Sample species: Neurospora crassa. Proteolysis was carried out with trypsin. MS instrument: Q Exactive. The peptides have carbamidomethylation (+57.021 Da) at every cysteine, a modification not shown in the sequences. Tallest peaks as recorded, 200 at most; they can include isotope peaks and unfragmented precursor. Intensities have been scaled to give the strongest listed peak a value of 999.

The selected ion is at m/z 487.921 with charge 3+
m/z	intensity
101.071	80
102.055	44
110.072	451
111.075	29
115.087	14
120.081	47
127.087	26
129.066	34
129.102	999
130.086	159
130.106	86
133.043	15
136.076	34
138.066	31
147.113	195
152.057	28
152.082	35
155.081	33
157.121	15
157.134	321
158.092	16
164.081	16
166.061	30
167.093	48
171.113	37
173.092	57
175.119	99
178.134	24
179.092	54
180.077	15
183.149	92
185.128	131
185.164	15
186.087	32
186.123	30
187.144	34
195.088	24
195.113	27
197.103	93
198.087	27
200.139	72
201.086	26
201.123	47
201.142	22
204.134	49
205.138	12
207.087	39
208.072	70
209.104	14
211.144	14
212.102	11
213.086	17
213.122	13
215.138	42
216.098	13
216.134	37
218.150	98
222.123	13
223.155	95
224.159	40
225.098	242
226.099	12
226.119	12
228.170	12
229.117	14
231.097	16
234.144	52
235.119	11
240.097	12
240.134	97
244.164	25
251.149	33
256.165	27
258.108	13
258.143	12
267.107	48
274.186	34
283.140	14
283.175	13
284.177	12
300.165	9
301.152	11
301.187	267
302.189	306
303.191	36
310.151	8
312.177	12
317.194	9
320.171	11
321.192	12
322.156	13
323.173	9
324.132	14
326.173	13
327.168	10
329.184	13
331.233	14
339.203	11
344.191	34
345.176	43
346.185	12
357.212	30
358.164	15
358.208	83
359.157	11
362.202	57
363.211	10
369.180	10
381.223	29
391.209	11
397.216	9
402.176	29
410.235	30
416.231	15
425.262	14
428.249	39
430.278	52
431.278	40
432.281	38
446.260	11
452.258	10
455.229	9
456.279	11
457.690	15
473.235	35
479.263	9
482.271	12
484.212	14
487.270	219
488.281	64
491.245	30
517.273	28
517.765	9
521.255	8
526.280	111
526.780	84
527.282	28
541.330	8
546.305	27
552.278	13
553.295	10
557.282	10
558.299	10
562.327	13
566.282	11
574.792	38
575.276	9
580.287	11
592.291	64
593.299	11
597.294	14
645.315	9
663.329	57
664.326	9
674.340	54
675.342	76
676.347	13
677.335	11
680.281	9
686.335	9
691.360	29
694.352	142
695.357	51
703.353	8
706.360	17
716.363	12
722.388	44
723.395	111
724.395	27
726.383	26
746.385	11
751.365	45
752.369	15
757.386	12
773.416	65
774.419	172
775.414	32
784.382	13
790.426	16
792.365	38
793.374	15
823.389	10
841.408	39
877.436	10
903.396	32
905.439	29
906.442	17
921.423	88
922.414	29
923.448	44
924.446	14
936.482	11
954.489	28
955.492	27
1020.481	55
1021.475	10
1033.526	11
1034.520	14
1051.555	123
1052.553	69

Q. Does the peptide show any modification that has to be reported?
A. Nope.

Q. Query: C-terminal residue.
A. K, that is, lysine.

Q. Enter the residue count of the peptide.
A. A total of 13 residues.

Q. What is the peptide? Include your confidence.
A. LAEKVEEATEQSK, probability 0.99

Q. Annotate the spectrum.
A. imm(Q) = 101.071; imm(E) = 102.055; y1-H2O = 129.102; y1-NH3 = 130.086; y1-H2O isotope = 130.106; y1 = 147.113; a2 = 157.134; y3-NH3^2+ = 173.092; b2 = 185.128; b4-NH3^2+ = 213.122; y2-H2O = 216.134; y2 = 234.144; internal-AEK = 329.184; internal-EKV-H2O = 339.203; y3-H2O = 344.191; y3-NH3 = 345.176; internal-EKV = 357.212; internal-TEQ = 359.157; y3 = 362.202; b7-H2O^2+ = 391.209; internal-AEKV = 428.249; y4-H2O = 473.235; y4 = 491.245; b5 = 541.330; y10-NH3^2+ = 566.282; y10^2+ = 574.792; y5 = 592.291; y5 isotope = 593.299; y6-H2O = 645.315; y6 = 663.329; y7 = 792.365; y7 isotope = 793.374; y8-H2O = 903.396; y9 = 1020.481

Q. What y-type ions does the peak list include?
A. y1, y2, y3, y4, y5, y6, y7, y9 and y10.

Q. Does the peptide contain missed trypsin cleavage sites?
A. The number of missed sites is 1: after K4.

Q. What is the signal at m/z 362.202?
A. Peak at m/z 362.202, assigned y3: the last 3 residues (QSK), charge 1+.

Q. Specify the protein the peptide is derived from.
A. dolichyl-phosphate-mannose--protein mannosyltransferase (NCU01912, V5IRE4), residues 1091 to 1103.